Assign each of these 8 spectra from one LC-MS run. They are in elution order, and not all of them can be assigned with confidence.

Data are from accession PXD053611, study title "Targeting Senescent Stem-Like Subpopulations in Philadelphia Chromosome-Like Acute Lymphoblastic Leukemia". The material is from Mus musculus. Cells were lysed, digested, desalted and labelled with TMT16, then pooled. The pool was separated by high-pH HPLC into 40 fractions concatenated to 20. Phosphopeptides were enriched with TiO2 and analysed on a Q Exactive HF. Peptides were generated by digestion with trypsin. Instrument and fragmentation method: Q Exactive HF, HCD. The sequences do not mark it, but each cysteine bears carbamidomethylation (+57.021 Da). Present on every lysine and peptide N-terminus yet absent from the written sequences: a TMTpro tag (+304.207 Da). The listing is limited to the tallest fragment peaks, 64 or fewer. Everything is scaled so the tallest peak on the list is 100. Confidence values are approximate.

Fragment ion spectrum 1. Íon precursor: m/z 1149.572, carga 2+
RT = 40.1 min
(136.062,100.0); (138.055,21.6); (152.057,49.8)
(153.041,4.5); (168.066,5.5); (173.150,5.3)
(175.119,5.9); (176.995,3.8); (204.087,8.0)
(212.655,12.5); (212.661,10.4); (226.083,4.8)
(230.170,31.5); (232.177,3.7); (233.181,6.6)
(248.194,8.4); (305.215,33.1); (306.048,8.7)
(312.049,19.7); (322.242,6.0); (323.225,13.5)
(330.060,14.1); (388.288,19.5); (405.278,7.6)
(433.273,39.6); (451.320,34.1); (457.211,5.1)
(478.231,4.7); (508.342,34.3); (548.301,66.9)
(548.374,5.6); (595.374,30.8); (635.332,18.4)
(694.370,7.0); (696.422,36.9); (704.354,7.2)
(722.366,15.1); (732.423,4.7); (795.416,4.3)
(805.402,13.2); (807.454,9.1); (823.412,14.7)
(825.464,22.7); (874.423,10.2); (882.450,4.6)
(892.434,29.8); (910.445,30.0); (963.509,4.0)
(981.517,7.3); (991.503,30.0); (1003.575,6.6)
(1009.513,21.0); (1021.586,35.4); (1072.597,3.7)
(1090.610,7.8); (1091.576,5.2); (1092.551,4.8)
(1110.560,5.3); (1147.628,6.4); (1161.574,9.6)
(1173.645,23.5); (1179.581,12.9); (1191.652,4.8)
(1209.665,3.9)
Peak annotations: whole tag = 305.22 | a(1) = 405.28 | b(1) = 433.27 | y(1) = 451.32 | y(2) = 508.34 | b(2) = 548.30 | y(3) = 595.37 | b(3) = 635.33 | a(4) = 694.37 | y(4) = 696.42 | b(4)-H2O = 704.35 | b(4) = 722.37 | a(5) = 795.42 | b(5)-H2O = 805.40 | y(5)-H2O = 807.45 | b(5) = 823.41 | y(5) = 825.46 | a(6) = 882.45 | b(6)-H2O = 892.43 | b(6) = 910.45 | a(7) = 981.52 | b(7)-H2O = 991.50 | y(7)-H2O = 1003.58 | b(7) = 1009.51 | y(7) = 1021.59 | y(8)-H3PO4 = 1090.61 | b(8)-H2O = 1092.55 | b(8) = 1110.56 | b(9)-H3PO4 = 1179.58 | y(9)-H3PO4 = 1191.65
Potential peptides: {"QDSSTSVTS(ph)PVETSGK": "firm"}
Theoretical neutral mass: 2297.1285 Da
Matched intensity: 57%
Cleavages seen: 14 of 15

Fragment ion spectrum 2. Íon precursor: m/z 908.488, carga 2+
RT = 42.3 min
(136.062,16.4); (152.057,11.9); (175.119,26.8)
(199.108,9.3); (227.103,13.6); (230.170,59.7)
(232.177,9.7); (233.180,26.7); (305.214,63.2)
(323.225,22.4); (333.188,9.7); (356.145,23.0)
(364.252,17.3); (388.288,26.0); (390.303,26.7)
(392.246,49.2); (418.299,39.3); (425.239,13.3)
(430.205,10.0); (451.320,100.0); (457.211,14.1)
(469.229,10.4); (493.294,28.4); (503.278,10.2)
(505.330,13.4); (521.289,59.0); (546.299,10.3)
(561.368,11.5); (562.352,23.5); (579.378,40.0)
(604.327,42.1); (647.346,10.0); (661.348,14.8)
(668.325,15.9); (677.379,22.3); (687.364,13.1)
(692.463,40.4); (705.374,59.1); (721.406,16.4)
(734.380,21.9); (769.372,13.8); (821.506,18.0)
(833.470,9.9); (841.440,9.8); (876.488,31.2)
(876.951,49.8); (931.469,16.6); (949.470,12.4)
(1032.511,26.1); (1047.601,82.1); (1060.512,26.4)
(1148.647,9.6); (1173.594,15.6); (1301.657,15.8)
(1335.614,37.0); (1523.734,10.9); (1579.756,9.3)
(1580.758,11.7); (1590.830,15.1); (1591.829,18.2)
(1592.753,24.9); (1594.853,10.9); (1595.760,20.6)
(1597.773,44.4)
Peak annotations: whole tag = 305.21 | int. PEE = 356.15 | a(1) = 364.25 | b(1) = 392.25 | y(1) = 451.32 | int. PEEL = 469.23 | a(2) = 493.29 | b(2)-H2O = 503.28 | b(2) = 521.29 | y(2)-H2O = 561.37 | y(2)-NH3 = 562.35 | y(2) = 579.38 | b(3)-CH4SO = 604.33 | b(3) = 668.33 | y(3) = 692.46 | b(4)-CH4SO = 705.37 | b(4) = 769.37 | y(4) = 821.51 | prec-CH4SO 2+ = 876.49 | b(6)-CH4SO = 931.47 | y(6) = 1047.60 | b(7)-CH4SO = 1060.51 | y(7) = 1148.65 | b(8)-CH4SO = 1173.59 | b(9)-CH4SO = 1301.66
Potential peptides: {"SEM(ox)TPEELQK": "firm"}
Theoretical neutral mass: 1814.9581 Da
Matched intensity: 52%
Cleavages seen: 8 of 9
Probably mixed in: LSSEM(ox)NTSTVNSAR, 2+, precursor 908.96. Ions: y(1) = 175.12 | y(3) = 333.19 | b(2) = 505.33 | y(5) = 546.30 | y(6) = 647.35 | b(4) = 721.41 | y(7) = 734.38 | y(9) = 949.47

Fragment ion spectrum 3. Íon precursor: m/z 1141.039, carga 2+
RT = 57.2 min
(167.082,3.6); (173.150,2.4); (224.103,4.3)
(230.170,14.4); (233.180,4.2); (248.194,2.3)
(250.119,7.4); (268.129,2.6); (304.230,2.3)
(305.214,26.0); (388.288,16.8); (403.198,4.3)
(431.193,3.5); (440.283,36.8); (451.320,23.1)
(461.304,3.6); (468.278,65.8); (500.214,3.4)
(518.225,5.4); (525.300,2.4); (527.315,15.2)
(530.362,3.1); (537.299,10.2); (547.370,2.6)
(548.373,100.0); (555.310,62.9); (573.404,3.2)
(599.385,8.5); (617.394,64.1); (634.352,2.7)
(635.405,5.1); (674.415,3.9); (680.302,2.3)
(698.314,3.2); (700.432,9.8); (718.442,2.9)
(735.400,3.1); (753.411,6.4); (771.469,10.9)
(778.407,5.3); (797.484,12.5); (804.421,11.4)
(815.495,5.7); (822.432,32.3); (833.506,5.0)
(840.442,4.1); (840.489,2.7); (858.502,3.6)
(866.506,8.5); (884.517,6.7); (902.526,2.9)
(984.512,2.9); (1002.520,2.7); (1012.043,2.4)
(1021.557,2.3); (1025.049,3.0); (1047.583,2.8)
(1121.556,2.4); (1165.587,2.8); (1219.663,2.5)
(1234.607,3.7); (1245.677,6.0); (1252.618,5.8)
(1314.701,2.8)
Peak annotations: whole tag = 305.21 | a(1) = 440.28 | y(1) = 451.32 | b(1) = 468.28 | a(2) = 527.32 | y(2)-H2O = 530.36 | b(2)-H2O = 537.30 | y(2) = 548.37 | b(2) = 555.31 | y(3)-H2O = 617.39 | b(3)-H2O = 634.35 | y(3) = 635.41 | y(4)-H2O = 718.44 | b(4)-H2O = 735.40 | b(4) = 753.41 | y(5)-H2O = 815.50 | b(5)-H2O = 822.43 | y(5) = 833.51 | b(5) = 840.44 | y(6)-H3PO4 = 902.53
Potential peptides: {"YSPTSPT(ph)YS(ph)PTSPK": "tentative", "YSPTSPTY(ph)S(ph)PTSPK": "speculative", "YSPTS(ph)PTYS(ph)PTSPK": "speculative"}
Too few site-determining ions to place the modification firmly.

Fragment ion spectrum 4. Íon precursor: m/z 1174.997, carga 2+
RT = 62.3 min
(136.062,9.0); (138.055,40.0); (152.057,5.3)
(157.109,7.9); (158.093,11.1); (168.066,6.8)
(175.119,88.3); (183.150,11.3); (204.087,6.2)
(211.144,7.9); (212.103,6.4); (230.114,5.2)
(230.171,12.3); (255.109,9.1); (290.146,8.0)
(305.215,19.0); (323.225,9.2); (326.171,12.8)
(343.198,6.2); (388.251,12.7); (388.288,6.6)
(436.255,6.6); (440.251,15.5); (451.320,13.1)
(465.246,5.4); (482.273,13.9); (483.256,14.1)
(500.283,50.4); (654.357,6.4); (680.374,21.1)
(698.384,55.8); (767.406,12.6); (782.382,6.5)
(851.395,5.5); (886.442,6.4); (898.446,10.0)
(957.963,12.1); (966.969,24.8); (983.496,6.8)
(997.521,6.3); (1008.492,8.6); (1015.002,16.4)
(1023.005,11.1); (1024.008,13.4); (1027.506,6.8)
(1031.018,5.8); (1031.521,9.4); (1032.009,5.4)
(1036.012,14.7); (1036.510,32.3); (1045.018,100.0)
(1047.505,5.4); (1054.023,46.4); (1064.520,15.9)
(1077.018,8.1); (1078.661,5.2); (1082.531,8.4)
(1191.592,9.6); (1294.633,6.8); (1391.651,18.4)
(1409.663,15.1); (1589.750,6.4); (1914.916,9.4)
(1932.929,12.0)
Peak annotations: y(1)-H2O = 157.11 | y(1)-NH3 = 158.09 | y(1) = 175.12 | y(2) = 290.15 | whole tag = 305.22 | int. PLD = 326.17 | b(1) = 436.26 | y(4)-H2O = 482.27 | y(4)-NH3 = 483.26 | y(4) = 500.28 | y(6)-H2O = 680.37 | y(6) = 698.38 | y(7)-H3PO4 = 767.41
Potential peptides: {"MS(ph)CFSRPSM(ox)S(ph)PTPLDR": "tentative", "MSCFS(ph)RPSM(ox)S(ph)PTPLDR": "speculative", "MSCFSRPS(ph)M(ox)S(ph)PTPLDR": "speculative"}
Too few site-determining ions to place the modification firmly.

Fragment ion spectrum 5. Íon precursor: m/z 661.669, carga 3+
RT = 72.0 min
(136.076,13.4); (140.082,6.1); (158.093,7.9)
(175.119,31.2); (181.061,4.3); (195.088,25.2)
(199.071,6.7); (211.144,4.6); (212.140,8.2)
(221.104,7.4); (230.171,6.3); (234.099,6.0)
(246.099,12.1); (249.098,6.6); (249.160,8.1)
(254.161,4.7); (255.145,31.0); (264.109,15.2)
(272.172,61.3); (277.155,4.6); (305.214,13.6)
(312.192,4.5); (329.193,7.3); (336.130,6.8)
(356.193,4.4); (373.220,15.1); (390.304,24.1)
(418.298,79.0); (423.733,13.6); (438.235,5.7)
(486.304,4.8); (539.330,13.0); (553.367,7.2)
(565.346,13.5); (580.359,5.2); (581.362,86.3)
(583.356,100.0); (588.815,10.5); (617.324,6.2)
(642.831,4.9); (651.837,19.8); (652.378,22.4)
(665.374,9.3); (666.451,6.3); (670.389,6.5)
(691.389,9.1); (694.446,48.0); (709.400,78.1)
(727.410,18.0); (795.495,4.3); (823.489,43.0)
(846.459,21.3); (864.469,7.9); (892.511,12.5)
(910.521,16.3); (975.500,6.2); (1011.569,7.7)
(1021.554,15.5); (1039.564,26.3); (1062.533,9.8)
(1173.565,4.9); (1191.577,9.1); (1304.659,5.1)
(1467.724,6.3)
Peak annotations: imm. Y = 136.08 | y(1)-NH3 = 158.09 | y(1) = 175.12 | int. HG = 195.09 | int. PL = 211.14 | int. YL-CO = 249.16 | y(2)-H2O = 254.16 | y(2)-NH3 = 255.15 | y(2) = 272.17 | int. YL = 277.16 | whole tag = 305.21 | int. PLT = 312.19 | y(3)-NH3 = 356.19 | y(3) = 373.22 | a(1) = 390.30 | b(1) = 418.30 | y(8)-H3PO4 2+ = 423.73 | y(4) = 486.30 | a(2) = 553.37 | y(5)-H2O = 565.35 | b(2) = 581.36 | y(5) = 583.36 | b(7) 2+ = 588.82 | b(8) 2+ = 617.32 | b(9)-H3PO4 2+ = 651.84 | y(6)-H3PO4 = 652.38 | a(3) = 666.45 | b(3) = 694.45 | y(7)-H3PO4 = 709.40 | a(4) = 795.50 | b(4) = 823.49 | y(8)-H3PO4 = 846.46 | b(5)-H2O = 892.51 | b(5) = 910.52 | y(9)-H3PO4 = 975.50 | a(6) = 1011.57 | b(6)-H2O = 1021.55 | b(6) = 1039.56 | y(10)-H3PO4 = 1062.53 | y(11)-H3PO4 = 1191.58 | y(12)-H3PO4 = 1304.66 | y(13)-H3PO4 = 1467.72
Potential peptides: {"IYLESEHGS(ph)PLTPR": "firm"}
Theoretical neutral mass: 1981.9835 Da
Matched intensity: 84%
Cleavages seen: 13 of 13

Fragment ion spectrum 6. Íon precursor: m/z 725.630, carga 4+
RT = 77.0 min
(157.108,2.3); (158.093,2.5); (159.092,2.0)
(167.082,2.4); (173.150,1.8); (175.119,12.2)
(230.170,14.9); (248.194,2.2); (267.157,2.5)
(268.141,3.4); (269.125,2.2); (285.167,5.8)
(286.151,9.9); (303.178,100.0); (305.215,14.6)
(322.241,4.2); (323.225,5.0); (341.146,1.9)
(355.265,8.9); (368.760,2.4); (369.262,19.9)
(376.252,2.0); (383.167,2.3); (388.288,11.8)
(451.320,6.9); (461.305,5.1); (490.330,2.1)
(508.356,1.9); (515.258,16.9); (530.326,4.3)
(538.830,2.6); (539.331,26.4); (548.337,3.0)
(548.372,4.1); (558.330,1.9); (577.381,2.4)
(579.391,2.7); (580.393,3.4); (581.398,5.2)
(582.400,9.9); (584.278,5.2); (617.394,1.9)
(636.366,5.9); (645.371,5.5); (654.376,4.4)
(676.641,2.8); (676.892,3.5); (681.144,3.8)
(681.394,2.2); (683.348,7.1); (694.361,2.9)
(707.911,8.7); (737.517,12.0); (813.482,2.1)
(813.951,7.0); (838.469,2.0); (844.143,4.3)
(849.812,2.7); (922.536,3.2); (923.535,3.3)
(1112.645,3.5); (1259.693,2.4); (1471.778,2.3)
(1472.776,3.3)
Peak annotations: y(1)-H2O = 157.11 | y(1)-NH3 = 158.09 | imm. W = 159.09 | y(1) = 175.12 | y(2)-H2O = 285.17 | y(2)-NH3 = 286.15 | y(2) = 303.18 | whole tag = 305.22 | int. PDQ = 341.15 | b(1) 2+ = 369.26 | b(3) 2+ = 461.31 | y(4) = 515.26 | b(5)-H3PO4 2+ = 539.33 | y(7)-H3PO4 2+ = 558.33 | y(5)-H3PO4 = 584.28 | b(7)-H3PO4 2+ = 645.37 | y(6)-H3PO4 = 683.35 | b(7) 2+ = 694.36 | y(9)-H3PO4 2+ = 707.91 | b(1) = 737.52 | y(11)-H3PO4 2+ = 813.95
Potential peptides: {"KPSSS(ph)PDLWKVS(ph)PDQR": "good", "KPSS(ph)SPDLWKVS(ph)PDQR": "speculative"}
Too few site-determining ions to place the modification firmly.
Theoretical neutral mass: 2898.4864 Da
Matched intensity: 62%
Cleavages seen: 6 of 15

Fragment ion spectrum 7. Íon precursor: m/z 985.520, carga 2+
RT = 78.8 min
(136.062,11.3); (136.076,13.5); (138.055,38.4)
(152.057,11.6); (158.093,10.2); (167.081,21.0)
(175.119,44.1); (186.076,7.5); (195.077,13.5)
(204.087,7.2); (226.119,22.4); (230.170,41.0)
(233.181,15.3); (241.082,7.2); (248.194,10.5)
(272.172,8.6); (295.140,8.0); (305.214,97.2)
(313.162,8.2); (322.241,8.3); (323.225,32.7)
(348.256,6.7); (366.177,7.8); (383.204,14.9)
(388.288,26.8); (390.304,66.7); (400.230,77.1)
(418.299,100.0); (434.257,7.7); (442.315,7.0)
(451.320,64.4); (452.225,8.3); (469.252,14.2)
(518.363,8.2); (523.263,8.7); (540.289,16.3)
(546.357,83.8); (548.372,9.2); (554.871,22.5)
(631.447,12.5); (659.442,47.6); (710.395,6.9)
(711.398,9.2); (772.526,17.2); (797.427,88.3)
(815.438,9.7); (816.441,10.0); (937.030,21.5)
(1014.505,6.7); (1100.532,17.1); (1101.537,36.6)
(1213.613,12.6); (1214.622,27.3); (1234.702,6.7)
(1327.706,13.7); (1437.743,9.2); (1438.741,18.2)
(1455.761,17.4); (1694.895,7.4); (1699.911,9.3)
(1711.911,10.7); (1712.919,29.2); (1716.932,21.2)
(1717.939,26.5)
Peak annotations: y(1)-NH3 = 158.09 | y(1) = 175.12 | int. PQ = 226.12 | whole tag = 305.21 | y(3)-NH3 = 383.20 | a(1) = 390.30 | y(3) = 400.23 | b(1) = 418.30 | y(4)-H3PO4 = 469.25 | a(2) = 518.36 | y(5)-H3PO4 = 540.29 | b(2) = 546.36 | a(3) = 631.45 | b(3) = 659.44 | y(7)-H3PO4 = 710.40 | b(4) = 772.53 | y(8)-H3PO4 = 797.43 | y(11)-H3PO4 = 1100.53 | y(12)-H3PO4 = 1213.61
Potential peptides: {"IQIISTDSAVAS(ph)PQR": "firm"}
Theoretical neutral mass: 1969.0206 Da
Matched intensity: 51%
Cleavages seen: 6 of 14

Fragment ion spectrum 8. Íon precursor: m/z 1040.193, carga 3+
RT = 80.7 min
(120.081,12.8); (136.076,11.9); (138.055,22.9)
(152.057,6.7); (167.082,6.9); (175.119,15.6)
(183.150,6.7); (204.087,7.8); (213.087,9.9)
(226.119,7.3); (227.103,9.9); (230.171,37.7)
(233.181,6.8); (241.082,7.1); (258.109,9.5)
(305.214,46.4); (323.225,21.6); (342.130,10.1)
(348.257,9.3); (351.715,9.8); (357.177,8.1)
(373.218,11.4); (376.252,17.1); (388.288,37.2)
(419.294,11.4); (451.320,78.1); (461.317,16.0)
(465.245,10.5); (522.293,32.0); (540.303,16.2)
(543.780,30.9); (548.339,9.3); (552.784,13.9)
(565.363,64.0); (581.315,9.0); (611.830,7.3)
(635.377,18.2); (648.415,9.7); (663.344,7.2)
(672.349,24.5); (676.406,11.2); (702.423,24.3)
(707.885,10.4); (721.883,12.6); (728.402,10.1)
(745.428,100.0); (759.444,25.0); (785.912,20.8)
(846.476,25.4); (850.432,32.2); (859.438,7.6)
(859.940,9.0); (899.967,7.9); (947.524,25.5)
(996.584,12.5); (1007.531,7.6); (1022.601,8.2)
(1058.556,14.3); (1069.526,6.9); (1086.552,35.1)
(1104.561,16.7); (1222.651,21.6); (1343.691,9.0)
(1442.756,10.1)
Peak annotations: imm. F = 120.08 | int. PE = 227.10 | int. QE = 258.11 | whole tag = 305.21 | int. PED = 342.13 | y(3) 2+ = 351.72 | int. VQE = 357.18 | b(4)-H3PO4 2+ = 373.22 | y(1) = 451.32 | b(1) = 461.32 | b(7)-H3PO4 2+ = 543.78 | y(2) = 565.36 | y(8) 2+ = 611.83 | a(3) = 648.42 | b(10)-H3PO4 2+ = 672.35 | b(3) = 676.41 | y(3) = 702.42 | b(11)-H3PO4 2+ = 721.88 | b(4)-H3PO4 = 745.43 | y(4) = 759.44 | b(12)-H3PO4 2+ = 785.91 | y(5) = 846.48 | b(13)-H3PO4 2+ = 850.43 | y(13)-NH3 2+ = 859.44 | y(13)-NH3 2+ isotope = 859.94 | b(14)-H3PO4 2+ = 899.97 | y(6) = 947.52 | prec-H3PO4 3+ = 1007.53 | y(7)-NH3 = 1058.56 | b(7)-H3PO4 = 1086.55 | y(8) = 1222.65 | b(10)-H3PO4 = 1343.69 | b(11)-H3PO4 = 1442.76
Potential peptides: {"RSQS(ph)PEDLSGVQEVFQTSGHNK": "good"}
Theoretical neutral mass: 3117.5378 Da
Matched intensity: 64%
Cleavages seen: 9 of 21